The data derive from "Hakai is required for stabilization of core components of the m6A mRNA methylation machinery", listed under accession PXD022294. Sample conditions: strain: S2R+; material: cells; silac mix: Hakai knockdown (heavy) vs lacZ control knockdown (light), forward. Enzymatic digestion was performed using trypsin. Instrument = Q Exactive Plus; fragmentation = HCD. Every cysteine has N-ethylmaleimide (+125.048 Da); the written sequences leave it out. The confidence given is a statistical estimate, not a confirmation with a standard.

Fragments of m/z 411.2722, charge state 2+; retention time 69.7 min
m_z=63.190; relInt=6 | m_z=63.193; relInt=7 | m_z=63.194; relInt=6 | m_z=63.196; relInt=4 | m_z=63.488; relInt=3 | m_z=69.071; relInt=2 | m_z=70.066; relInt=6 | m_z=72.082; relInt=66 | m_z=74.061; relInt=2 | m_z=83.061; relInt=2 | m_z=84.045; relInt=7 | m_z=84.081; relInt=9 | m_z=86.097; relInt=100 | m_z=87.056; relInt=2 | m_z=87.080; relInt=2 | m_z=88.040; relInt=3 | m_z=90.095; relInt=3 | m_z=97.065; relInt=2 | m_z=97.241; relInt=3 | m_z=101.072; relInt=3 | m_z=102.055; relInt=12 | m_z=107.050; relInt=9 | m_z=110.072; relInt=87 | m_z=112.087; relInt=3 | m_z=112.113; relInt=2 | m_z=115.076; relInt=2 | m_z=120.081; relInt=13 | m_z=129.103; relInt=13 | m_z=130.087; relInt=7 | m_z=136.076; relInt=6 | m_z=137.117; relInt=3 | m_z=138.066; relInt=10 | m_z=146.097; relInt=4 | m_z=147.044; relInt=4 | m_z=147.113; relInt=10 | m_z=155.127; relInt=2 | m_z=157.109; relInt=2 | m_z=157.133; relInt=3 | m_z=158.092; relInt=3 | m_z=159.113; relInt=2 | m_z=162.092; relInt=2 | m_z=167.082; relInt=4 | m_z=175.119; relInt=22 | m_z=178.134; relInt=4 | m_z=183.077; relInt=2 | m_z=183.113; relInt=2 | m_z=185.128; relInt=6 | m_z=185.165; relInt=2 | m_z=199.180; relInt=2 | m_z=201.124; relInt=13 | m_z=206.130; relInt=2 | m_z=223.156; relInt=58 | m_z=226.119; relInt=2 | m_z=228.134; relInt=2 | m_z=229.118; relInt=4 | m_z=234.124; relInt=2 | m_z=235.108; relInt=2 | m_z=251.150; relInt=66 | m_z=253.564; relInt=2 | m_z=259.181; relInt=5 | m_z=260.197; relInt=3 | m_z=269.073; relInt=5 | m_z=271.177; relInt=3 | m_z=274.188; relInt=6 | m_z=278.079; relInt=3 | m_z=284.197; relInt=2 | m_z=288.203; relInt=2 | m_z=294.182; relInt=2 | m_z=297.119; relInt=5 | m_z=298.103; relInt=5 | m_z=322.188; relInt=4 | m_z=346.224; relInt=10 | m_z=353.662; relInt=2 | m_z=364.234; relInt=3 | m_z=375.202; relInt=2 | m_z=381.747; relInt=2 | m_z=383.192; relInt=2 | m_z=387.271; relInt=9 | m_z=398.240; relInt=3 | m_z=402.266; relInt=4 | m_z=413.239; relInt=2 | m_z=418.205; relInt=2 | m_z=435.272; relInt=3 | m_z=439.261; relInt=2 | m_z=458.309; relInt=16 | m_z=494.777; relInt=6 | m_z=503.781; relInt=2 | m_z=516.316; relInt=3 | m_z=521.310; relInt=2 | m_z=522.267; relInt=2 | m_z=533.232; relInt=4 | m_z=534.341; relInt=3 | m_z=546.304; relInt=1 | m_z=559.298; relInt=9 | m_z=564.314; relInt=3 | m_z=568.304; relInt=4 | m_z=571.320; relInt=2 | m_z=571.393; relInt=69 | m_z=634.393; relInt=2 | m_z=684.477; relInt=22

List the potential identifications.
HLLGLLR
Probability: 98%

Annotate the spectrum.
imm(L/I) 86.097, imm(H) 110.072, imm(R-NH3) 112.087, y1-H2O 157.109, y1-NH3 158.092, y1 175.119, a2 223.156, b2 251.150, y2-NH3 271.177, int. LLG 284.197, y2 288.203, b3-H2O 346.224, b3 364.234, parent-H2O 2+ 402.266, y4 458.309, b5 534.341, y5 571.393, y6 684.477

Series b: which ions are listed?
b2, b3 and b5.

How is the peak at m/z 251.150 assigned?
The identity of the m/z 251.150 peak is b2: the first 2 residues (HL), charge 1+.